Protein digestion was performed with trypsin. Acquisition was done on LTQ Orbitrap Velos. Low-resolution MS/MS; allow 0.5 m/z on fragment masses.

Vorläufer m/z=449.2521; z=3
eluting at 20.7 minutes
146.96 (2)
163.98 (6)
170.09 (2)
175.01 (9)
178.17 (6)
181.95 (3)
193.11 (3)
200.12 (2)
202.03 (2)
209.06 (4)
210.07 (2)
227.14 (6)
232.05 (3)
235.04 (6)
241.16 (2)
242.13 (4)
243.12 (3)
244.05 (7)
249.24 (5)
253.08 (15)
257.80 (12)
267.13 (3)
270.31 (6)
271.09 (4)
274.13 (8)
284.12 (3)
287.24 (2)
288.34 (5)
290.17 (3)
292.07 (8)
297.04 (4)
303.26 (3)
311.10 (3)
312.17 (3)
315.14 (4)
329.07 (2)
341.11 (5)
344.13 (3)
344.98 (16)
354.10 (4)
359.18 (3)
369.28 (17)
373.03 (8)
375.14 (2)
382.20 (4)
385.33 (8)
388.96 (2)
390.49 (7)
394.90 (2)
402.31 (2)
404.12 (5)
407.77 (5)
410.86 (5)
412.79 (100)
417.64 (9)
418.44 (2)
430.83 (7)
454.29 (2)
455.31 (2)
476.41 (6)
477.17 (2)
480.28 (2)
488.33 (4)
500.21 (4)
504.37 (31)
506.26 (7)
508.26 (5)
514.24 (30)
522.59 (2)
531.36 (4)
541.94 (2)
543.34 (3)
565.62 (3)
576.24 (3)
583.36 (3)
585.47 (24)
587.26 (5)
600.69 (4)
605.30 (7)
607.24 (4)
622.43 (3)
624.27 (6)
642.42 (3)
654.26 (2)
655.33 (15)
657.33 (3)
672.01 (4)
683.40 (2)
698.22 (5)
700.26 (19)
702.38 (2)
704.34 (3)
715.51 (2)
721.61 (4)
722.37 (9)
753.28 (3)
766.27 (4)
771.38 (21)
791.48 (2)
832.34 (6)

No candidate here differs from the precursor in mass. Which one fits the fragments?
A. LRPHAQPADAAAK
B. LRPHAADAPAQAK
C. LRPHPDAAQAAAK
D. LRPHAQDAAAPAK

Pick B, LRPHAADAPAQAK. The b and y ions that match come to 8 for A, 14 for B, 8 for C and 9 for D.

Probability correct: 0.95
Annotation: [(514.24, "y5+"), (257.80, "y5++"), (585.47, "y6+"), (700.26, "y7+"), (771.38, "y8+"), (270.31, "b2+"), (504.37, "b4+"), (412.79, "y9-H2O++"), (253.08, "b4++ or b2-NH3+")]